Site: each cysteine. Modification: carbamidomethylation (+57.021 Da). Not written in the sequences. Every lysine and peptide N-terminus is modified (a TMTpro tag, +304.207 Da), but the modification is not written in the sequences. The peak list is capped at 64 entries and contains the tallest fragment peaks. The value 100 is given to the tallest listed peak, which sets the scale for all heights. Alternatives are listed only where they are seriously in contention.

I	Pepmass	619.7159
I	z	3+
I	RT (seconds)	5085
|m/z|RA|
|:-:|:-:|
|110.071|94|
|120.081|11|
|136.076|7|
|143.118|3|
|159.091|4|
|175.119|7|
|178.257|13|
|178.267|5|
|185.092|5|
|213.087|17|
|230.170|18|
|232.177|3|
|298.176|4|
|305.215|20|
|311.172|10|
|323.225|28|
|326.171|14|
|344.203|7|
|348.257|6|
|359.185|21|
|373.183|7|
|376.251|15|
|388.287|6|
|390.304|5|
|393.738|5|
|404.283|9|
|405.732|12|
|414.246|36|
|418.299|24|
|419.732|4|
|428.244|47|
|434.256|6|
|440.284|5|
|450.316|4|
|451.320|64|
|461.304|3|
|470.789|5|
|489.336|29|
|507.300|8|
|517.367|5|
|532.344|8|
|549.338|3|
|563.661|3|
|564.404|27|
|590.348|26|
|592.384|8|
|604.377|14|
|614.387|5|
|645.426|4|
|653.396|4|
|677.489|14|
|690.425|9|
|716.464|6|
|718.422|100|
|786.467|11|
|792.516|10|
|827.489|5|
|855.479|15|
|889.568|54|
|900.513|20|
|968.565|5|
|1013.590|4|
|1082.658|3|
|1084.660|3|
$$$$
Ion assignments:
451.320	y1 +K
564.404	y2 +I
677.489	y3 +I
792.516	y4 +D
889.568	y5 +P
418.299	b1 +I
604.377	b2 +W
718.422	b3 +N
855.479	b4 +H
428.244	b4^2
968.565	b5 +L
419.732	b4-17^2
390.304	a1
690.425	a3
827.489	a4
185.092	internal PD-28
213.087	internal PD
326.171	internal LPD
110.071	imm H
159.091	imm W
305.215	tag ion
Top candidate: IWNHLPDIIK (0.99)
Monoisotopic mass: 1856.1169 Da | Precursor error: +4.8 ppm | Neutral mass: 1856.126 Da

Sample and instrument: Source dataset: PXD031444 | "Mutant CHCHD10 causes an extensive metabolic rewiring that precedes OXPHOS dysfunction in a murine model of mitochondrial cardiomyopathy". The sample originates from Mus musculus. The peptides come from proteins digested with trypsin. Fragmentation: HCD; instrument: Orbitrap Fusion Lumos.